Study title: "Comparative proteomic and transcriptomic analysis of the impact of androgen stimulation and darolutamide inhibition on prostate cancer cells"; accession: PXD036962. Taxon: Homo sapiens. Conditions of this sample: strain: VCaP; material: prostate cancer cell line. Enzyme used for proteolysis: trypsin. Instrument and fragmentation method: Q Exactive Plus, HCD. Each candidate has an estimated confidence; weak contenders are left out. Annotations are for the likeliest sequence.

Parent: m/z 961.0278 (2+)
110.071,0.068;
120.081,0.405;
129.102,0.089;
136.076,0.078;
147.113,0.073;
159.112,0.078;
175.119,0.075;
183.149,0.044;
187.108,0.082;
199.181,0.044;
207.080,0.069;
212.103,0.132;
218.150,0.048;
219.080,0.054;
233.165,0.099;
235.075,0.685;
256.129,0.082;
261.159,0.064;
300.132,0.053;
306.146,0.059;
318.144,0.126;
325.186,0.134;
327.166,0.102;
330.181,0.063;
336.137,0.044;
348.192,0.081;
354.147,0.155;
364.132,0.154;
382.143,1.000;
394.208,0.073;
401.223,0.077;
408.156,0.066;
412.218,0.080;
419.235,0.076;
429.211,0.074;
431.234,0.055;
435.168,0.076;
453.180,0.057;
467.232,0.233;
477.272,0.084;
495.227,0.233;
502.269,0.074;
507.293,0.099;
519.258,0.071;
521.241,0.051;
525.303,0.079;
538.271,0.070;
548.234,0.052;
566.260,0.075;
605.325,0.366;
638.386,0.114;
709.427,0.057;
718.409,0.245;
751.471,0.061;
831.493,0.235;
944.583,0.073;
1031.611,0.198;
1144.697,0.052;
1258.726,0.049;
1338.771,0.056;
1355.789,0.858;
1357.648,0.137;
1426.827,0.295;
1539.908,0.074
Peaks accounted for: 147.113 y1; 218.150 y2; 477.272 y5; 605.325 y7; 718.409 y8; 831.493 y9; 944.583 y10; 1031.611 y11; 1144.697 y12; 1258.726 y13; 1355.789 y14; 1426.827 y15; 1539.908 y16; 235.075 b2; 382.143 b3; 495.227 b4; 566.260 b5; 129.102 y1-H2O; 1338.771 y14-NH3; 318.144 b3-CH4SO; 364.132 b3-H2O; 502.269 b5-CH4SO; 207.080 a2; 354.147 a3; 467.232 a4; 538.271 a5; 212.103 int(PN); 233.165 int(FI-CO); 261.159 int(FI); 325.186 int(PNL); 330.181 int(SFI-H2O); 348.192 int(SFI); 412.218 int(PNLS); 525.303 int(PNLSI); 638.386 int(PNLSII); 120.081 imm. F
Best candidate: M[+15.9949]SFIAPNLSIIIGASTAAK
Certainty: almost certain
Close rivals: none close
Molecular formula: C86H145N21O26S
Precursor mass error: +1.0 ppm
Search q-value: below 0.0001
Protein: U4/U6 small nuclear ribonucleoprotein Prp31 (PRPF31, Q8WWY3)
Order taken from the database: M1-S2, G13-A14, S15-A17